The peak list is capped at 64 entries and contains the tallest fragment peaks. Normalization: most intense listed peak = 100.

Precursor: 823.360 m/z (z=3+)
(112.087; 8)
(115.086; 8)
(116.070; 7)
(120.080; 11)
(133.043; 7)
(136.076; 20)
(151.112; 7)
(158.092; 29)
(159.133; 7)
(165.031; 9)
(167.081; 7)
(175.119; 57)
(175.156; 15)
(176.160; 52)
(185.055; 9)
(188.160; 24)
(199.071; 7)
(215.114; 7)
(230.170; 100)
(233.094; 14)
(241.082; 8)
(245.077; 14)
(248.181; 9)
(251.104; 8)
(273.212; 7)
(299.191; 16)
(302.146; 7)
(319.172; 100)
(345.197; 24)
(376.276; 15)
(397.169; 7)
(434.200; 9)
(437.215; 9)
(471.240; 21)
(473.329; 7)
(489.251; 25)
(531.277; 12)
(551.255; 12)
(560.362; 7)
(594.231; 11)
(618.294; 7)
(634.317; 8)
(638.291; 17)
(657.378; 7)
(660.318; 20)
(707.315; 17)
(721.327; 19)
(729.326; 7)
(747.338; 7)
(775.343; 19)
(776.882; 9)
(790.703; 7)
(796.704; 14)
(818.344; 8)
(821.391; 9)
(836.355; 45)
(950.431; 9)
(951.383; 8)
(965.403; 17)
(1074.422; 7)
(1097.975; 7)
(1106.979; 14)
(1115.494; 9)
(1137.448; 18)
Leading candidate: (+229.16)-S(+79.97)GDEEFK(+229.16)GEDELC(+57.02)DSGR
How sure: 99%
Molecular formula: C92[13C]8H157N24[15N]2O42PS
Monoisotopic mass: 2467.0616 Da
Matched intensity: 48%
Cleavages seen: 11 of 16
Protein's organism: Homo sapiens
What each peak is:
(112.087; 8) imm R-NH3
(115.086; 8) ?
(116.070; 7) ?
(120.080; 11) imm F
(133.043; 7) imm C(cam)
(136.076; 20) ?
(151.112; 7) ?
(158.092; 29) y_1-NH3
(159.133; 7) ?
(165.031; 9) ?
(167.081; 7) ?
(175.119; 57) y_1
(175.156; 15) ?
(176.160; 52) ?
(185.055; 9) ?
(188.160; 24) ?
(199.071; 7) ?
(215.114; 7) y_2-NH3
(230.170; 100) tag ion
(233.094; 14) ?
(241.082; 8) ?
(245.077; 14) ?
(248.181; 9) ?
(251.104; 8) ?
(273.212; 7) ?
(299.191; 16) ?
(302.146; 7) y_3-NH3
(319.172; 100) y_3
(345.197; 24) ?
(376.276; 15) ?
(397.169; 7) b_1
(434.200; 9) y_4
(437.215; 9) ?
(471.240; 21) b_3-H3PO4
(473.329; 7) ?
(489.251; 25) ?
(531.277; 12) ?
(551.255; 12) ?
(560.362; 7) ?
(594.231; 11) y_5
(618.294; 7) ?
(634.317; 8) ?
(638.291; 17) ?
(657.378; 7) ?
(660.318; 20) ?
(707.315; 17) y_6
(721.327; 19) ?
(729.326; 7) b_5-H3PO4
(747.338; 7) ?
(775.343; 19) ?
(776.882; 9) ?
(790.703; 7) prec-H3PO4+++
(796.704; 14) ?
(818.344; 8) y_7-H2O
(821.391; 9) y_12++
(836.355; 45) y_7
(950.431; 9) y_14++
(951.383; 8) y_8
(965.403; 17) ?
(1074.422; 7) ?
(1097.975; 7) ?
(1106.979; 14) ?
(1115.494; 9) ?
(1137.448; 18) y_10

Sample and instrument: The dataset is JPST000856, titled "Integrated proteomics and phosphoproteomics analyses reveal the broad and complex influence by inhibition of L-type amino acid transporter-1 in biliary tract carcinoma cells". Origin (species): Homo sapiens. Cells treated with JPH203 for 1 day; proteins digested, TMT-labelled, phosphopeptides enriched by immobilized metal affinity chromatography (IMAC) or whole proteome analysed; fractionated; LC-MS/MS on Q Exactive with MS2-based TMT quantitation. The digest was prepared with trypsin. Measurements were performed with Q Exactive as the instrument.